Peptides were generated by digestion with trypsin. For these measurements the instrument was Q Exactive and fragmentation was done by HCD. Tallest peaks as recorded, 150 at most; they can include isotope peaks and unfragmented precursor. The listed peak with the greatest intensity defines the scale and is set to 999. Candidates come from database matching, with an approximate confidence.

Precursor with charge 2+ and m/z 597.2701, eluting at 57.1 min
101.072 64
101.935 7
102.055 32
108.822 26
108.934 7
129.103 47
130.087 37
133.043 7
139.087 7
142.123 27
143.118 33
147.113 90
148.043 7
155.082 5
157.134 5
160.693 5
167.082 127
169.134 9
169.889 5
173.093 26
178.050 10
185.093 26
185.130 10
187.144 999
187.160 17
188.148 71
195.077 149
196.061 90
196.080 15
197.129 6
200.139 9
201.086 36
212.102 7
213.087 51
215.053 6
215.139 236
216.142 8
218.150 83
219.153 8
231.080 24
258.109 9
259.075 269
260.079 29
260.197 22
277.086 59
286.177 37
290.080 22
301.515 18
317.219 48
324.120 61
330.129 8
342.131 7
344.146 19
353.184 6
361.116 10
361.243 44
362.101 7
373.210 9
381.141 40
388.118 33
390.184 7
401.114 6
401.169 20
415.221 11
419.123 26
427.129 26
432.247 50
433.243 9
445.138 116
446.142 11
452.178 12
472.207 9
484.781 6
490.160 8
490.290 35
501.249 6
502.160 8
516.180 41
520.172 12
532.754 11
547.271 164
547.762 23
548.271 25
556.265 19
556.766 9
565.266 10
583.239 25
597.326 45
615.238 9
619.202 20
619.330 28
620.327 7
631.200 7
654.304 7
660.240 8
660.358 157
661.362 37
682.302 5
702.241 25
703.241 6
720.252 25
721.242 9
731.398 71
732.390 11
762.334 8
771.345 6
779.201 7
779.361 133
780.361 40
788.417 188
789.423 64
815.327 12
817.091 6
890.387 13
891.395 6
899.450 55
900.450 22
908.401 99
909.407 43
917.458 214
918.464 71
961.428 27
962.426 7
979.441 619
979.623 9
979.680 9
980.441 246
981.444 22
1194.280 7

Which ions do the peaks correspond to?
147.11: y1, 218.15: y2, 317.22: y3, 432.25: y4, 547.27: y5, 660.36: y6, 731.40: y7, 788.42: y8, 917.46: y9, 532.75: y10^2, 277.09: b2, 129.10: y1-H2O, 130.09: y1-NH3, 200.14: y2-H2O, 415.22: y4-NH3, 899.45: y9-H2O, 213.09: b2-CH4SO, 259.08: b2-H2O, 342.13: b3-CH4SO, 388.12: b3-H2O, 445.14: b4-H2O, 516.18: b5-H2O, 102.06: a1, 258.11: int EGA, 330.13: int DDV, 344.15: int LDD, 401.17: int DDVA, 219.15: y2 isotope, 260.08: b2-H2O isotope, 446.14: b4-H2O isotope, 548.27: y5 isotope, 661.36: y6 isotope, 789.42: y8 isotope, 900.45: y9-H2O isotope, 918.46: y9 isotope

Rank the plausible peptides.
EM(+15.99)EGALDDVAK
Match confidence: 0.99
Alternatives: none found
Further peaks fit a co-eluting peptide: TIAEC(+57.02)EETLK (2+), giving 215.14: b2, 260.20: y2, 286.18: b3, 361.24: y3, 490.29: y4, 619.33: y5, 779.36: y6, 908.40: y7, 979.44: y8